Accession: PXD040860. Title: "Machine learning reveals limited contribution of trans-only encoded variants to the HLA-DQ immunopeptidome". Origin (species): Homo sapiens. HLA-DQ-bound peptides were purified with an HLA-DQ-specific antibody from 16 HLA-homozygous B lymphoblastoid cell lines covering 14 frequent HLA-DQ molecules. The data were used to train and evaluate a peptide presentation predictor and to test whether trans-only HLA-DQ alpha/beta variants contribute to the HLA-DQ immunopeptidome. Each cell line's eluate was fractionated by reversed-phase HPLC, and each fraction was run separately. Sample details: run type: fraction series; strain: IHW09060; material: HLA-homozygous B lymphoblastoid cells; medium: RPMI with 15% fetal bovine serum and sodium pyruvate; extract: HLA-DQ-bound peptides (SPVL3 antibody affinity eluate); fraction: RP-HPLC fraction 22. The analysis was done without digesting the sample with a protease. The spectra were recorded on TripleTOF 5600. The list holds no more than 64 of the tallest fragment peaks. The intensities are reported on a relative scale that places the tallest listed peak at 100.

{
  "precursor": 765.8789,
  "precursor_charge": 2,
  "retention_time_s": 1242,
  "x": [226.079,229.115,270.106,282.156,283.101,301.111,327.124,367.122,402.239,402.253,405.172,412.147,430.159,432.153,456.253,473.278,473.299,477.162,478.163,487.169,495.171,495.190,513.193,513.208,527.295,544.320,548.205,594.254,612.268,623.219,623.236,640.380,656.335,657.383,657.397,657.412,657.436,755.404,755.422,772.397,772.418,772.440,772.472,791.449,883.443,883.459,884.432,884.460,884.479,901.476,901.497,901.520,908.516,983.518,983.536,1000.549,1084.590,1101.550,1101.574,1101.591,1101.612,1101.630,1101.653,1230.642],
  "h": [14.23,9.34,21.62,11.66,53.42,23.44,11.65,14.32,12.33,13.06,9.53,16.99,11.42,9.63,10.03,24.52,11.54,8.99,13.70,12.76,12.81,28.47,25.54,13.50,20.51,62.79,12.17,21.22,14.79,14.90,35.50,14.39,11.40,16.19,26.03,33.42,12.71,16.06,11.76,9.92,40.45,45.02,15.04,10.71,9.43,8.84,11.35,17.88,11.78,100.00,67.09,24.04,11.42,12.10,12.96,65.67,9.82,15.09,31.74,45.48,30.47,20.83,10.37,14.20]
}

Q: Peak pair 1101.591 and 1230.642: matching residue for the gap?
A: The gap comes to 129.051. The residue that fits is glutamate (E), residue mass 129.043.

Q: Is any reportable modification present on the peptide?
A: No reportable modification.

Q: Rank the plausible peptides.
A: EGNETVEDIAARLN (prob. 0.99)

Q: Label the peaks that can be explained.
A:
- y2-NH3, 229.115
- b3-H2O, 283.101
- b3, 301.111
- y3, 402.239
- b4-H2O, 412.147
- b4, 430.159
- y4-NH3, 456.253
- y4, 473.278
- b5-H2O, 513.193
- y5-NH3, 527.295
- y5, 544.320
- b6-H2O, 612.268
- y6-NH3, 640.380
- y6, 657.397
- y7-NH3, 755.404
- y7, 772.440
- y8-H2O, 883.459
- y8-NH3, 884.460
- y8, 901.476
- y9-NH3, 983.518
- y9, 1000.549
- y10-NH3, 1084.590
- y10, 1101.591
- y11, 1230.642

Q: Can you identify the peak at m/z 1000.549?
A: That peak, m/z 1000.549, is y9: the last 9 residues (VEDIAARLN), charge 1+.

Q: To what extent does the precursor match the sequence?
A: Compared with the calculated m/z (765.8734), the error amounts to +7.2 ppm.